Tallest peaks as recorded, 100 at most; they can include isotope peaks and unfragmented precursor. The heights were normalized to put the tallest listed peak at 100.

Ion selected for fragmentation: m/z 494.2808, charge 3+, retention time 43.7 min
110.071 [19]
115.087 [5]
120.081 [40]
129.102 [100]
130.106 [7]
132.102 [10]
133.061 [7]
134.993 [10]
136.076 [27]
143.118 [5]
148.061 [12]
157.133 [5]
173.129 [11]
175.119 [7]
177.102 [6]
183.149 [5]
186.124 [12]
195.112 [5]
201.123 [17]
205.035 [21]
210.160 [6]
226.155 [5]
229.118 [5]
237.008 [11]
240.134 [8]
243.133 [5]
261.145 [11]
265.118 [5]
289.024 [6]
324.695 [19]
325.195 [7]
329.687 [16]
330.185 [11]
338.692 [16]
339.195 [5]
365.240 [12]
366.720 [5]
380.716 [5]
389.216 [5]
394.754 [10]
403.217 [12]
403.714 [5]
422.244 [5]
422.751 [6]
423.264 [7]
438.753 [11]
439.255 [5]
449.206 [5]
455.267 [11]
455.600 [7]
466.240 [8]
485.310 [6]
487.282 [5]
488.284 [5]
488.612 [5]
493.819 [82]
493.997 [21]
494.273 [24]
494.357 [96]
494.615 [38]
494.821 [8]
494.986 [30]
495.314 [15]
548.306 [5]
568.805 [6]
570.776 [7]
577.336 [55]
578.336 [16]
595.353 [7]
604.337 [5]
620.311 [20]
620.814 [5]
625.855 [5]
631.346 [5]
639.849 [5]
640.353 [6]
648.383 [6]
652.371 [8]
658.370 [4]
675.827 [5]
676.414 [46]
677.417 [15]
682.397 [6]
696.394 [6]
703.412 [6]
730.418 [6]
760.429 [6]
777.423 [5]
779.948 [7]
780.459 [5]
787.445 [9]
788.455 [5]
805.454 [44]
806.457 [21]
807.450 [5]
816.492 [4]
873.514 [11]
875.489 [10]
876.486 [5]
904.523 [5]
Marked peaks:
120.081  Imm-F
136.076  Imm-Y
329.687  b5-H2O^2+
338.692  b5^2+
339.195  b5^2+ 13C
403.217  b6^2+
449.206  b3
488.284  parent-H2O^3+
488.612  parent-NH3^3+
577.336  y5
578.336  y5 13C
604.337  b9^2+
631.346  b10-NH3^2+
639.849  b10^2+
640.353  b10^2+ 13C
658.370  b5-H2O
676.414  y6
677.417  y6 13C
696.394  b11^2+
787.445  y7-H2O
788.455  y7-H2O 13C
805.454  y7
806.457  y7 13C
904.523  y8
Hits: {"YREKVEVFRALA": "99%"}
Mass error: +0.5 ppm; Explained intensity: 29%; Bond coverage: 8 of 11; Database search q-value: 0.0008; Protein match: Intraflagellar transport protein 27 homolog (IFT27, Q9BW83); Position in protein: 175-186; Taxon: Homo sapiens; Residues the ladder does not order: Y1-E3, F8-R9

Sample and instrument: The study's record names Escherichia coli and Homo sapiens. These are peptides measured without any protease digest. Acquired on Orbitrap Exploris 480 with HCD.